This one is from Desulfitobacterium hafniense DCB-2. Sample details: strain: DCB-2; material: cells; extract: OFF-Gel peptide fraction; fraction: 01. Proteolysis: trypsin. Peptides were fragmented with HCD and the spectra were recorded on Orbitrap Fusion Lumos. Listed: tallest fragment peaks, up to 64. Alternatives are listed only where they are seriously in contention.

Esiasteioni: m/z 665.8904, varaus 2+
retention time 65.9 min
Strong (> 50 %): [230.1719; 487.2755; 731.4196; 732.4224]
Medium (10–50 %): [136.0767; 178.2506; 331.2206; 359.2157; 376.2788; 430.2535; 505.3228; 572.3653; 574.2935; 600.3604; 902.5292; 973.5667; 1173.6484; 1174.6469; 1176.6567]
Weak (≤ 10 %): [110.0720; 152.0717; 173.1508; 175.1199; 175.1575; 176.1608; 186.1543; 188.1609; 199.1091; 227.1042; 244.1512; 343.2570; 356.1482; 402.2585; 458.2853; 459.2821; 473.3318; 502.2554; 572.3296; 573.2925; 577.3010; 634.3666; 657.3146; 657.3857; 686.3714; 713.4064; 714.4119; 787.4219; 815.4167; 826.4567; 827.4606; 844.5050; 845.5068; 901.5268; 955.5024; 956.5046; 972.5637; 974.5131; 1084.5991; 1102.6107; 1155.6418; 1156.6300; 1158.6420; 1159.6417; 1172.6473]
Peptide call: (tmt)-EAGIPEEK(tmt)
Probability: 0.99
Modified residues: a TMT 6/10/11-plex tag on the N-terminus and a TMT 6/10/11-plex tag on K8; Theoretical neutral mass: 1329.7546 Da; Mass error: +8.8 ppm; Cleavages seen: 7 of 7; Protein match: Amidohydrolase (Dhaf_2941, B8FYP1); Protein positions: 348-355; Taxon: Desulfitobacterium hafniense; Order taken from the database: none
Annotated peaks:
* 376.2788 = y1
* 505.3228 = y2
* 634.3666 = y3
* 731.4196 = y4
* 844.5050 = y5
* 901.5268 = y6
* 972.5637 = y7
* 359.2157 = b1
* 430.2535 = b2
* 487.2755 = b3
* 600.3604 = b4
* 826.4567 = b6
* 955.5024 = b7
* 713.4064 = y4-H2O
* 331.2206 = a1
* 402.2585 = a2
* 459.2821 = a3
* 572.3653 = a4
* 199.1091 = internal PE-CO
* 227.1042 = internal PE
* 356.1482 = internal PEE
* 230.1719 = intact tag